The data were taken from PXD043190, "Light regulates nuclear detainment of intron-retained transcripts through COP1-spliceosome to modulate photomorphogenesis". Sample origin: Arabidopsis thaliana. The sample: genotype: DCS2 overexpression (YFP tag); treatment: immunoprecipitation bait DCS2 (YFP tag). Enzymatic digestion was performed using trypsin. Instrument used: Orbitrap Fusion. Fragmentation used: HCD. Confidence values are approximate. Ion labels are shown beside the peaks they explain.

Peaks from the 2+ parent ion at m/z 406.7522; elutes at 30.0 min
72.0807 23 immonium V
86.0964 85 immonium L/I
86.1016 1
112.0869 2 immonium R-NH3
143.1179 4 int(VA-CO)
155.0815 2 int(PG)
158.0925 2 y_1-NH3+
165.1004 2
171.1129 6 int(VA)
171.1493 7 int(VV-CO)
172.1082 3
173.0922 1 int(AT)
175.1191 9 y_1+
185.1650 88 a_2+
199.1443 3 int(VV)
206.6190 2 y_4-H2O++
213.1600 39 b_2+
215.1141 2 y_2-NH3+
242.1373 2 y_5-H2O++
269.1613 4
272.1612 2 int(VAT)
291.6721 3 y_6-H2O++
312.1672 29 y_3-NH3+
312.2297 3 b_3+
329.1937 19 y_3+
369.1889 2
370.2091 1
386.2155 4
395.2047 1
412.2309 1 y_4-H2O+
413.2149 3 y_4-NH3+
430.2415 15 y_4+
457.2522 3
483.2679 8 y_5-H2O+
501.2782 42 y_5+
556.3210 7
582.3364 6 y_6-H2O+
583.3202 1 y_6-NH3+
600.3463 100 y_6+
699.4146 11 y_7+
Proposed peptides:
1. IVVATPGR	99%
Explained intensity: 95% | Backbone bonds with an ion: 6 of 7 | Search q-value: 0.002 | Precursor neutral mass: 811.490 Da | Termini: one end was not made by the enzyme